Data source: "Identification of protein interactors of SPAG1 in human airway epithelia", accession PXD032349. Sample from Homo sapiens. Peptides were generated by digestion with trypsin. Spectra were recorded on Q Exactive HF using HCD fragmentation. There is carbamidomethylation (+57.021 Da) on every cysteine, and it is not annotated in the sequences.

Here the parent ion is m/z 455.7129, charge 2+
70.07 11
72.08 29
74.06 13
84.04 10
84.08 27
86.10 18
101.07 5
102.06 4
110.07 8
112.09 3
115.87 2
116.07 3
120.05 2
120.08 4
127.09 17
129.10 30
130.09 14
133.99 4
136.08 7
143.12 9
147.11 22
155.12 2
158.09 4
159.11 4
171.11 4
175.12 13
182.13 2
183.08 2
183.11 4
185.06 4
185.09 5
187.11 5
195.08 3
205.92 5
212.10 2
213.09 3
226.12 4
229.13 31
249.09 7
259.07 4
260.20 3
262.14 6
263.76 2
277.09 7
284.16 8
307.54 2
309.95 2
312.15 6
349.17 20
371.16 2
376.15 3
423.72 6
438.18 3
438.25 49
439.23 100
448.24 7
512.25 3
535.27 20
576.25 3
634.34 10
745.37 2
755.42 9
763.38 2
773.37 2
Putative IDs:
1. M[+15.9949]EVSVSDK (confident)
Molecular formula: C36H63N9O16S
Theoretical neutral mass: 909.4113 Da
Bonds covered: 7 of 7
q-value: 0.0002
Protein: N-acylneuraminate cytidylyltransferase (CMAS, Q8NFW8)
Species: Homo sapiens
Measured neutral mass: 909.411 Da
Peak identities: 147.11 is y1, 262.14 is y2, 349.17 is y3, 448.24 is y4, 535.27 is y5, 634.34 is y6, 763.38 is y7, 277.09 is b2, 376.15 is b3, 129.10 is y1-H2O, 130.09 is y1-NH3, 745.37 is y7-H2O, 213.09 is b2-CH4SO, 259.07 is b2-H2O, 312.15 is b3-CH4SO, 120.05 is a1, 249.09 is a2, 423.72 is precursor-CH4SO²⁺, 72.08 is V immonium, 84.04 is E-H2O immonium, 84.08 is K-NH3 immonium, 102.06 is E immonium